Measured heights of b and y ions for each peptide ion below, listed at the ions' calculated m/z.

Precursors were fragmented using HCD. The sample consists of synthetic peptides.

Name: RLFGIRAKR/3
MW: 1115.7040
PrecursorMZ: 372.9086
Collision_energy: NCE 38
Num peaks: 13
175.119 100 y1
270.192 23 b2
303.214 13 y2
350.732 6 y6^2+
372.237 15 b6^2+
374.251 39 y3
407.756 11 b7^2+
417.261 15 b3
424.267 21 y7^2+
471.803 19 b8^2+
474.282 70 b4
480.809 36 y8^2+
587.366 14 b5

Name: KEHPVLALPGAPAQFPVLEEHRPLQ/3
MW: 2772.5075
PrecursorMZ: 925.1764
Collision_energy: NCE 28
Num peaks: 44
147.076 37 y1
258.145 4 b2
260.160 3 y2
357.213 12 y3
395.204 33 b3
444.769 4 b8^2+
493.295 2 b9^2+
511.275 10 y8^2+
513.314 12 y4
521.806 5 b10^2+
557.324 20 b11^2+
560.809 3 y9^2+
591.325 7 b5
605.851 11 b12^2+
609.336 80 y10^2+
641.369 15 b13^2+
650.373 24 y5
682.870 33 y11^2+
704.409 12 b6
705.399 34 b14^2+
746.899 5 y12^2+
775.446 17 b7
778.933 44 b15^2+
779.416 37 y6
782.418 3 y13^2+
827.459 6 b16^2+
830.944 45 y14^2+
866.462 5 y15^2+
876.993 5 b17^2+
888.530 57 b8
894.973 4 y16^2+
908.458 28 y7
943.500 59 y17^2+
1000.042 11 y18^2+
1021.543 20 y8
1035.560 5 y19^2+
1042.604 6 b10
1113.641 55 b11
1120.611 11 y9
1190.163 12 y22^2+
1217.664 100 y10
1281.731 7 b13
1364.732 17 y11
1409.790 5 b14

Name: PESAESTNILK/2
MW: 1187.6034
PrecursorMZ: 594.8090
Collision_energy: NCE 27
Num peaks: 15
147.113 28 y1
227.103 89 b2
260.197 21 y2
314.135 22 b3
373.281 3 y3
385.172 7 b4
487.324 6 y4
514.214 10 b5
675.404 21 y6
816.337 8 b8
875.483 22 y8
929.421 10 b9
962.515 100 y9
1042.505 6 b10
1091.558 33 y10

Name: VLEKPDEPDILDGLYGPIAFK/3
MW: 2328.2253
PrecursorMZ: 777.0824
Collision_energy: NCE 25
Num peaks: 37
147.113 8 y1
213.160 61 b2
288.181 2 y5^2+
294.181 13 y2
342.202 2 b3
365.218 15 y3
398.224 8 y7^2+
454.766 3 y8^2+
470.297 1 b4
478.302 1 y4
483.276 1 y9^2+
512.253 1 b9^2+
568.795 10 b10^2+
575.355 16 y5
597.332 2 y11^2+
625.337 6 b11^2+
632.377 71 y6
682.851 10 b12^2+
711.362 28 b13^2+
759.914 1 y14^2+
767.904 7 b14^2+
795.440 100 y7
811.420 2 b7
849.435 2 b15^2+
877.946 1 b16^2+
908.524 8 y8
926.472 1 b17^2+
965.545 26 y9
1023.499 1 b9
1059.044 30 y19^2+
1080.572 22 y10
1136.583 13 b10
1193.656 3 y11
1249.667 3 b11
1364.694 2 b12
1421.716 10 b13
1534.800 3 b14

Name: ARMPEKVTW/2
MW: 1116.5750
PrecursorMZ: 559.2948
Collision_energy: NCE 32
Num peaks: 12
205.097 92 y1
228.146 11 b2
306.145 100 y2
357.192 6 b6^2+
359.186 17 b3
406.726 46 b7^2+
457.250 44 b8^2+
585.281 48 b5
713.376 89 b6
812.445 76 b7
890.444 4 y7
913.492 27 b8

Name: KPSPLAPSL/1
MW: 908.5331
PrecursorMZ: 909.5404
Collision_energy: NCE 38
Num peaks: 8
219.134 18 y2
226.155 64 b2
313.187 34 b3
316.187 100 y3
387.224 24 y4
523.324 10 b5
594.361 41 b6
597.361 18 y6

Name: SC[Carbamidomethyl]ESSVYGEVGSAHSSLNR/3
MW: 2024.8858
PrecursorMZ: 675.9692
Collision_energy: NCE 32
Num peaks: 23
175.119 15 y1
248.070 57 b2
289.162 4 y2
357.188 5 y6^2+
377.113 26 b3
464.733 15 y9^2+
489.278 12 y4
514.268 26 y10^2+
576.310 30 y5
607.300 65 y12^2+
688.831 100 y13^2+
713.369 33 y6
738.365 19 y14^2+
781.882 20 y15^2+
784.406 21 y7
825.398 29 y16^2+
871.438 18 y8
889.919 19 y17^2+
928.460 90 y9
1027.528 41 y10
1156.571 6 y11
1213.592 52 y12
1376.655 29 y13

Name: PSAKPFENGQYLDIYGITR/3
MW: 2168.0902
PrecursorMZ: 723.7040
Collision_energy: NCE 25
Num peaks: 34
175.119 5 y1
185.092 8 b2
256.129 5 b3
276.167 11 y2
305.171 2 y5^2+
361.713 2 y6^2+
384.224 16 b4
389.251 7 y3
446.272 47 y4
464.730 8 b9^2+
475.769 4 y8^2+
528.759 54 b10^2+
557.301 13 y9^2+
609.336 75 y5
610.291 48 b11^2+
621.330 5 y10^2+
628.345 4 b6
666.833 18 b12^2+
706.862 3 y12^2+
722.420 35 y6
757.388 20 b7
780.888 11 b14^2+
837.446 100 y7
862.420 6 b15^2+
871.431 8 b8
893.444 10 y15^2+
928.452 8 b9
947.473 3 b17^2+
950.531 66 y8
993.010 81 y17^2+
1036.526 11 y18^2+
1056.511 20 b10
1113.594 37 y9
1219.574 8 b11

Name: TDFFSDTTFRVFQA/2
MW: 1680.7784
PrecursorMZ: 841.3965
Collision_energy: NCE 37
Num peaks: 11
217.082 100 b2
218.114 10 y2
364.150 37 b3
620.352 13 y5
767.420 21 y6
868.468 19 y7
969.515 56 y8
1084.542 36 y9
1171.574 91 y10
1218.543 9 b10
1318.643 40 y11

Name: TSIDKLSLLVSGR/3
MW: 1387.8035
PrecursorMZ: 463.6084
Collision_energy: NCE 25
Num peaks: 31
160.090 1 y3^2+
175.119 3 y1
189.087 21 b2
209.624 9 y4^2+
232.140 6 y2
266.166 7 y5^2+
302.171 1 b3
319.172 64 y3
322.708 1 y6^2+
329.692 1 b6^2+
366.224 1 y7^2+
373.208 2 b7^2+
417.198 2 b4
418.241 100 y4
429.750 3 b8^2+
486.292 3 b9^2+
486.814 9 y9^2+
531.325 41 y5
535.826 1 b10^2+
544.327 22 y10^2+
545.293 2 b5
579.342 1 b11^2+
600.869 56 y11^2+
644.385 33 y12^2+
658.377 5 b6
731.441 17 y7
745.409 14 b7
844.525 9 y8
858.493 30 b8
971.577 11 b9
1087.647 1 y10

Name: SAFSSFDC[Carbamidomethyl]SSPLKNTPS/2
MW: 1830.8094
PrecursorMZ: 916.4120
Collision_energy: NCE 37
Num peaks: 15
159.076 16 b2
203.103 100 y2
304.150 4 y3
306.145 20 b3
393.177 6 b4
480.209 3 b5
546.288 15 y5
742.304 3 b7
756.425 13 y7
843.457 3 y8
1090.520 3 y10
1205.547 4 y11
1352.615 2 y12
1526.679 1 y14
1528.674 2 b14